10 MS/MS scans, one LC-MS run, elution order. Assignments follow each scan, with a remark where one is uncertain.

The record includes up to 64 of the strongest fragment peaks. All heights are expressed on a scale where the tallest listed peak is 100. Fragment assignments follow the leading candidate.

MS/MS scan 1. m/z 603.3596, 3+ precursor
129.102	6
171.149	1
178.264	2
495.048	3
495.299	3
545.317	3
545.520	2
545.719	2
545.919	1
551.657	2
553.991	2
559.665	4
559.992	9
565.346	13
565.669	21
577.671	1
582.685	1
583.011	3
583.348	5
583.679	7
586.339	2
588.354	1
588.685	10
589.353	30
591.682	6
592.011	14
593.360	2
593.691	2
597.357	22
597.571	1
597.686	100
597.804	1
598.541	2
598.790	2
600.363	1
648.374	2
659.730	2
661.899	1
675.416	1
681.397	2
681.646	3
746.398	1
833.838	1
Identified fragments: y10++ 661.899 | y13+++ 565.346 | prec-H2O+++ 597.357 | prec-NH3+++ 597.686
Proposed sequence: NSKRRHWRRTKLGL
Certainty: tentative
Runners-up: n/a

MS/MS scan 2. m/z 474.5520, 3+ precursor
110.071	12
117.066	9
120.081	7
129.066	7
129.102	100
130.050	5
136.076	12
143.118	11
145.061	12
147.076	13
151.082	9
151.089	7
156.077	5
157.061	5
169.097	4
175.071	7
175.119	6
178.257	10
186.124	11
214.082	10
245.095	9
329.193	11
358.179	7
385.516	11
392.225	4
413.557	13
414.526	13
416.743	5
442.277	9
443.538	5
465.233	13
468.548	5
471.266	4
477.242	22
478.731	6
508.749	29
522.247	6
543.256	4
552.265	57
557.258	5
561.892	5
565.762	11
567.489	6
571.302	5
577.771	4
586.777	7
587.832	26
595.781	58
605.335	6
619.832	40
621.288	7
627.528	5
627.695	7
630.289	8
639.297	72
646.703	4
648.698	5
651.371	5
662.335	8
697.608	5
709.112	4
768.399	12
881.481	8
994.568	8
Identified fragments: y8++ 465.233 | y9++ 508.749 | y10++ 552.265 | y11++ 595.781 | y12++ 639.297 | b2 145.061 | y6-NH3 662.335 | y10-H2O++ 543.256 | y11-H2O++ 586.777 | y12-H2O++ 630.289 | b3-H2O 214.082 | a2 117.066 | prec-H2O+++ 468.548 | imm F 120.081 | imm Y 136.076
Proposed sequence: GSSSSSSYGSGRRF
Certainty: good
Runners-up: n/a

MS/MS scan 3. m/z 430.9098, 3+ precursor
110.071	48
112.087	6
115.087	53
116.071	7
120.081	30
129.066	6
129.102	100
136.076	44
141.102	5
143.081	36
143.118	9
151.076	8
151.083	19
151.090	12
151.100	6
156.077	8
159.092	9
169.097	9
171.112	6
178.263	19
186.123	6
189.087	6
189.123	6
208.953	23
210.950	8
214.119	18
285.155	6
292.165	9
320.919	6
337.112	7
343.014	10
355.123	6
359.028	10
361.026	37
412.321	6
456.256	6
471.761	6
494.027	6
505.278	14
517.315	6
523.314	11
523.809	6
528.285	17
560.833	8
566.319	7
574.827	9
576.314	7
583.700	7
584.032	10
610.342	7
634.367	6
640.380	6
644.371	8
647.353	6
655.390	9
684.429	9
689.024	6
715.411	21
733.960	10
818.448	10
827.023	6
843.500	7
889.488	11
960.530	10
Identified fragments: y2 189.123 | y8 644.371 | y9 715.411 | y10 843.500 | y13++ 574.827 | y14++ 610.342 | b2 143.081 | b3 214.119 | b4 285.155 | b6 576.314 | b7 647.353 | y2-H2O 171.112 | y13-NH3++ 566.319 | a2 115.087 | a3 186.123 | imm Y 136.076
Proposed sequence: AAAAYKAAKAGAGLG
Certainty: firm
Runners-up: n/a

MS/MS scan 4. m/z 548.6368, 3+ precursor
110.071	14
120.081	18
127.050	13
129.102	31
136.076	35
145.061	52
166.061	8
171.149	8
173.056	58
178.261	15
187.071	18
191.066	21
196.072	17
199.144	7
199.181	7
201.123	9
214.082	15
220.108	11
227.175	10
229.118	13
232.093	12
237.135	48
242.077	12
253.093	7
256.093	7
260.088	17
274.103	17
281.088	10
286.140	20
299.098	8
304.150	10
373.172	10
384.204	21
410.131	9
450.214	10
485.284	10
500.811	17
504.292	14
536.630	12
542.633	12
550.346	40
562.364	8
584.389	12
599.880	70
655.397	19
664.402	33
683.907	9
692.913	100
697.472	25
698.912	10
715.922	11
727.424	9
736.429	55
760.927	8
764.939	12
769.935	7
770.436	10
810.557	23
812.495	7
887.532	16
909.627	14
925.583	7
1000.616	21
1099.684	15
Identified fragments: y2 191.066 | y3 304.150 | y8 887.532 | y9 1000.616 | y9++ 500.811 | y10 1099.684 | y10++ 550.346 | y11++ 599.880 | y12++ 664.402 | y13++ 692.913 | y14++ 736.429 | y15++ 764.939 | b2 173.056 | b3 260.088 | b14++ 727.424 | y3-H2O 286.140 | y12-H2O++ 655.397 | y13-H2O++ 683.907 | b3-H2O 242.077 | b4-H2O 299.098 | a2 145.061 | a3 232.093 | prec-H2O+++ 542.633 | int VV-CO 171.149 | int GE 187.071 | int VV 199.144 | int LL-CO 199.181 | int LS 201.123 | int LL 227.175 | int EV 229.118 | int SGE-H2O 256.093 | int SGE 274.103 | int SGEV 373.172
Proposed sequence: DGSGEVVLSRKVLLDG
Certainty: firm
Runners-up: n/a

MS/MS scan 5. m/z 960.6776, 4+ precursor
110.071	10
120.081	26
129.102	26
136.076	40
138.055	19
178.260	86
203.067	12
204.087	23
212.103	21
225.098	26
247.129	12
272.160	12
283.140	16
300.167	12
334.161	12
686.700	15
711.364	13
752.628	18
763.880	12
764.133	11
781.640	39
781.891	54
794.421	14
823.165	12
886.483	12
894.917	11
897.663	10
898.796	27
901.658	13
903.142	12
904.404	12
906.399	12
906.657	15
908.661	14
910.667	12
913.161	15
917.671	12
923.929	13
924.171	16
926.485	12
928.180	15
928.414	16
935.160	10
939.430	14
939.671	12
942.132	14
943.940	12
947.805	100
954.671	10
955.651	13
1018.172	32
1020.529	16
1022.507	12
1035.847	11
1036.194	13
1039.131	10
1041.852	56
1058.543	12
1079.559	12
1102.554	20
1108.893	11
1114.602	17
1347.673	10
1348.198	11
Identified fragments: no ion series assigned
Proposed sequence: no confident match

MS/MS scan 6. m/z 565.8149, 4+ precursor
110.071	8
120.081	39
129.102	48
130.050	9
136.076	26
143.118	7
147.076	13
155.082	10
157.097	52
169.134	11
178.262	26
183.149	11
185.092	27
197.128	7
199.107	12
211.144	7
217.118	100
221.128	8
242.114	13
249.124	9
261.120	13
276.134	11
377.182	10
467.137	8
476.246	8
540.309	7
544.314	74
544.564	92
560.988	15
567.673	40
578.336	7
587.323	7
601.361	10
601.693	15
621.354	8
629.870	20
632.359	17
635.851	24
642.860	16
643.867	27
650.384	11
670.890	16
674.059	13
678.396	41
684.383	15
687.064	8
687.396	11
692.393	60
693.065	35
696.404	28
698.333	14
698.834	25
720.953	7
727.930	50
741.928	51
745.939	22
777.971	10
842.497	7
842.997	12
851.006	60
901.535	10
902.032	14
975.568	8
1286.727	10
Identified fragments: no ion series assigned
Proposed sequence: unassigned

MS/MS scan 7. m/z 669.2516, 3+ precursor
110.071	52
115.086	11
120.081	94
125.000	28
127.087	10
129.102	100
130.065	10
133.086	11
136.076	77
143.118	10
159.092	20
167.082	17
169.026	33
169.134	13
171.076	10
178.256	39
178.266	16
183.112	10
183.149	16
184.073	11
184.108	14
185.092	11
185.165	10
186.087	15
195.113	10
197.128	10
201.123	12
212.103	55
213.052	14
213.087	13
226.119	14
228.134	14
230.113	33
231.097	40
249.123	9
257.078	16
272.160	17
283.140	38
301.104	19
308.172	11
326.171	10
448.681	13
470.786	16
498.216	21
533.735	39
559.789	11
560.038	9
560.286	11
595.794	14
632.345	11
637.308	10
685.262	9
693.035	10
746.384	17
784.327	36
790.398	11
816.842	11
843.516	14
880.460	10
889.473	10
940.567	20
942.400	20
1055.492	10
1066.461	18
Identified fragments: no ion series assigned
Proposed sequence: no reliable match

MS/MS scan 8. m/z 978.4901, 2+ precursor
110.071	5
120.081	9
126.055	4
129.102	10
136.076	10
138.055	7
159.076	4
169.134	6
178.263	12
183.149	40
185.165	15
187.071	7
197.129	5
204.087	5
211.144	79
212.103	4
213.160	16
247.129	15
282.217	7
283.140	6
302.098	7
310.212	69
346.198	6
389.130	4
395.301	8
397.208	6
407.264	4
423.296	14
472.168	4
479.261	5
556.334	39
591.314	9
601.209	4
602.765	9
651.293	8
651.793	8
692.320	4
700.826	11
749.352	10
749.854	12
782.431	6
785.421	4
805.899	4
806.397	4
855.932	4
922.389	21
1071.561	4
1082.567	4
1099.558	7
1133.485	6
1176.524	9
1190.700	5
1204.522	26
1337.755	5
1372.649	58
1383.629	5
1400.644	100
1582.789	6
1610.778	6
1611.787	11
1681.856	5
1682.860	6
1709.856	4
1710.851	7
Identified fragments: y2 247.129 | y3 346.198 | y5 556.334 | y12 1337.755 | b2 187.071 | b3 302.098 | b4 389.130 | b8 922.389 | b10 1133.485 | b11 1204.522 | b11++ 602.765 | b12++ 651.293 | b13 1400.644 | b13++ 700.826 | b14++ 749.352 | b15 1610.778 | b15++ 805.899 | b16 1709.856 | b5-H2O 472.168 | b6-H2O 601.209 | b13-NH3 1383.629 | a2 159.076 | a11 1176.524 | a13 1372.649 | a15 1582.789 | a16 1681.856 | int PNA 283.140 | int VPL 310.212 | int PVPL 407.264 | int PLVI 423.296 | int PNAPV 479.261 | imm F 120.081 | b12++ isotope 651.793 | b14++ isotope 749.854 | b15++ isotope 806.397 | b15 isotope 1611.787 | a16 isotope 1682.860 | b16 isotope 1710.851
Proposed sequence: DADSTEFRPNAPVPLVID
Certainty: firm
Runners-up: n/a

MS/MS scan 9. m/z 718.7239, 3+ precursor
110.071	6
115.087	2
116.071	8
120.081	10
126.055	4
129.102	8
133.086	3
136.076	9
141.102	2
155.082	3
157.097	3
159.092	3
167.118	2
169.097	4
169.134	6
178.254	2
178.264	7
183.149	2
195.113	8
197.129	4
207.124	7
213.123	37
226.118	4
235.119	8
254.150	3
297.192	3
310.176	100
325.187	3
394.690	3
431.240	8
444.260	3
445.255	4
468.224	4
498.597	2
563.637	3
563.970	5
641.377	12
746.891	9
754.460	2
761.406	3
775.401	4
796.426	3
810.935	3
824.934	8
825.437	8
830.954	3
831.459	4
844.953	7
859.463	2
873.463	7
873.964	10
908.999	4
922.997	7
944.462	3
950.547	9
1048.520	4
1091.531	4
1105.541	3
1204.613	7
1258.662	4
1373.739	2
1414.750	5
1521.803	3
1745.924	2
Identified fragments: y1 116.071 | y2 213.123 | y3 310.176 | b2 157.097 | b3 254.150 | b16++ 796.426 | b17++ 844.953 | b18++ 922.997 | y2-H2O 195.113 | a2 129.102 | int AP-CO 141.102 | int PG 155.082 | int AP 169.097 | int VP-CO 169.134 | int VP 197.129 | int PGA 226.118
Proposed sequence: GVPRPRAPPEPPDPGAPRPPP
Certainty: good
Runners-up: n/a

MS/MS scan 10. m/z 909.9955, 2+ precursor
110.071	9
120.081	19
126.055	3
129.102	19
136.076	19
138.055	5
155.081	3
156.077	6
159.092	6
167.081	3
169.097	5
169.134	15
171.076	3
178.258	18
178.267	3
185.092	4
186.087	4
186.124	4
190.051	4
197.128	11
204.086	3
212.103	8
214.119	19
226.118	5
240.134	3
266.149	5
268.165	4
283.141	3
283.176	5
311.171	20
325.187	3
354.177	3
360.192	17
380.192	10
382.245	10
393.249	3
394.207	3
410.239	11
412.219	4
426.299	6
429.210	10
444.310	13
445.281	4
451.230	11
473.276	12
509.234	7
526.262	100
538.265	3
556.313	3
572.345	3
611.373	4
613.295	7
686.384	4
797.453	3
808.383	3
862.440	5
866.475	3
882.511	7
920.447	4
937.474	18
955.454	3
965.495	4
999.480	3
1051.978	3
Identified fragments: y5 429.210 | y6 526.262 | y7 613.295 | y10 937.474 | b2 214.119 | b3 311.171 | b4 410.239 | b8 882.511 | y6-NH3 509.234 | y10-NH3 920.447 | a2 186.124 | a3 283.176 | a4 382.245 | int SP-H2O 167.081 | int PA 169.097 | int PV-CO 169.134 | int SP 185.092 | int AN 186.087 | int PV 197.128 | int NP 212.103 | int PPA 266.149 | int PAN 283.141 | int IPN 325.187 | int PANA 354.177 | int PVY 360.192 | int PPAN 380.192 | int PVPV 393.249 | int PNLS 412.219 | int PPANA 451.230 | int PVYI 473.276 | int PVPVY 556.313 | imm Y 136.076
Proposed sequence: VNPVPVYIPNLSPPANAG
Certainty: good
Runners-up: n/a

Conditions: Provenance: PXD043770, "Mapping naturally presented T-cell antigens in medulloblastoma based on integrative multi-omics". Sample species: Homo sapiens. Undigested sample; no protease applied. The spectra come from Orbitrap Fusion Lumos, and fragmentation was by HCD.